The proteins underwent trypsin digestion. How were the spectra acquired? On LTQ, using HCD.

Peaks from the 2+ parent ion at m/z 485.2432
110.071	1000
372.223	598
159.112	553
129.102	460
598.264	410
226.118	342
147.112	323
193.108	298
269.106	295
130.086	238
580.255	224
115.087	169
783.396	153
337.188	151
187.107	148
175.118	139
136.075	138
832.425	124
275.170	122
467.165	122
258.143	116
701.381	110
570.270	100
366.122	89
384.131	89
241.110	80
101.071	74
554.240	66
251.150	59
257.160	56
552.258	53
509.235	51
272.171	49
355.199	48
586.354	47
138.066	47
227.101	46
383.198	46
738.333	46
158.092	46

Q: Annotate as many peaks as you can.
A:
mz,ion
110.071,imm. H
372.223,y3
129.102,y1-H2O
598.264,b5
226.118,int PQ
147.112,y1
269.106,b2
130.086,y1-NH3
580.255,b5-H2O
832.425,y7
275.170,y2
467.165,b4-H2O
258.143,y2-NH3
701.381,y6
570.270,a5
366.122,b3-H2O
384.131,b3
241.110,a2
101.071,imm. Q
257.160,y2-H2O
355.199,y3-NH3
586.354,y5

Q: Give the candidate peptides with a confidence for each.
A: HMDTLPQK [very high, 99%]